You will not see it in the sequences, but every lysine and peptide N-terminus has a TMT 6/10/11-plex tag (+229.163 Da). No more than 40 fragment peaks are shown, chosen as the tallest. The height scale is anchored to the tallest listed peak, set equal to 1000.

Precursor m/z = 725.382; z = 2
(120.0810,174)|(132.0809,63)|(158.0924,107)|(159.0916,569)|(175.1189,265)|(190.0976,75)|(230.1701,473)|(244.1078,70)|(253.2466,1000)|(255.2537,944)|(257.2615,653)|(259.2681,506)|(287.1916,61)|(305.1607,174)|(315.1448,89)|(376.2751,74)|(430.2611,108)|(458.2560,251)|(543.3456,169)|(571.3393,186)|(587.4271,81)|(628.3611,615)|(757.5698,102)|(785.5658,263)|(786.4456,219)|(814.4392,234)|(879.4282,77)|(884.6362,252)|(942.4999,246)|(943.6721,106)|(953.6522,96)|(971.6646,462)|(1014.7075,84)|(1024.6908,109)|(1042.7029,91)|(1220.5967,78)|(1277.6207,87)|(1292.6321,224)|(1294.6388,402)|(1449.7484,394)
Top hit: GGNLGWQWFR (99%)
Modifications: only the fixed ones; Calculated mass: 1448.7516 Da; Intensity explained: 38%; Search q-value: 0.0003; Precursor neutral mass: 1448.749 Da; Order taken from the database: G2-N3, W8-F9
Marked peaks:
(120.0810,174) F immonium|(132.0809,63) ?|(158.0924,107) y1-NH3|(159.0916,569) W immonium|(175.1189,265) y1|(190.0976,75) ?|(230.1701,473) tag ion|(244.1078,70) ?|(253.2466,1000) ?|(255.2537,944) ?|(257.2615,653) ?|(259.2681,506) ?|(287.1916,61) b1|(305.1607,174) y2-NH3|(315.1448,89) ?|(376.2751,74) ?|(430.2611,108) a3|(458.2560,251) b3|(543.3456,169) a4|(571.3393,186) b4|(587.4271,81) ?|(628.3611,615) b5|(757.5698,102) ?|(785.5658,263) ?|(786.4456,219) a6|(814.4392,234) b6|(879.4282,77) y6|(884.6362,252) ?|(942.4999,246) b7|(943.6721,106) ?|(953.6522,96) ?|(971.6646,462) ?|(1014.7075,84) ?|(1024.6908,109) ?|(1042.7029,91) ?|(1220.5967,78) ?|(1277.6207,87) ?|(1292.6321,224) ?|(1294.6388,402) ?|(1449.7484,394) ?

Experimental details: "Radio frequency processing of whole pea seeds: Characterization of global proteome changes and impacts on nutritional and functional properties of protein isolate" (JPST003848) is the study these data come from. Origin (species): Lathyrus oleraceus subsp. oleraceus. Protein isolate from pea seeds, TMT labelling, fractionation into 8 fractions per plex, LC-MS/MS on Q Exactive. Experimental condition: material: seed protein isolate. enzyme=trypsin. MS/MS acquired on Q Exactive.